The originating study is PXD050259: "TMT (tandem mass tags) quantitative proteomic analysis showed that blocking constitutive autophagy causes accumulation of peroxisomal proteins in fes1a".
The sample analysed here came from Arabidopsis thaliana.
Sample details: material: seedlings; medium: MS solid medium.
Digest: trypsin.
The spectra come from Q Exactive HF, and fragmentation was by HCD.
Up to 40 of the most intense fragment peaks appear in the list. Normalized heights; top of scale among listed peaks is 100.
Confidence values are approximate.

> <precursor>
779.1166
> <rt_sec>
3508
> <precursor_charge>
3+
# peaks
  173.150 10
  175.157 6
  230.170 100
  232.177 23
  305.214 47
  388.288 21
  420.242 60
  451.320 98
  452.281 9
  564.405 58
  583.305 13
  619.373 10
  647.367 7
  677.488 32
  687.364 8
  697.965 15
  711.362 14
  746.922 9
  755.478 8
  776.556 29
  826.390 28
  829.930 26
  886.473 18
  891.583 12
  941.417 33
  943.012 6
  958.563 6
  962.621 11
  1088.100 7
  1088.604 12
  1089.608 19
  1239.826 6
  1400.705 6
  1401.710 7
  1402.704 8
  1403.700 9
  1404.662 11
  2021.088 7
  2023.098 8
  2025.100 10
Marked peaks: 305.214 is intact tag; 420.242 is b1; 451.320 is y1; 564.405 is y2; 583.305 is b2; 619.373 is internal DK(tmtpro)A; 677.488 is y3; 687.364 is b6(2+); 697.965 is y7(2+); 711.362 is b3; 755.478 is y8(2+); 776.556 is y4; 826.390 is b4; 829.930 is b9(2+); 886.473 is b10(2+); 891.583 is y5; 941.417 is b5; 943.012 is b11(2+); 962.621 is y6
Proposed peptides:
1. (tmtpro)-DYQDDK(tmtpro)ADVILK(tmtpro), 0.99
PTMs: a TMTpro tag on the N-terminus, a TMTpro tag on K6 and a TMTpro tag on K12
Chemical formula: C86[13C]21H174N18[15N]6O32
Precursor error: +1.2 ppm
Share of listed intensity explained: 63%
Cleavages seen: 11 of 11
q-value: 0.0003
Residues whose order the peaks leave open: none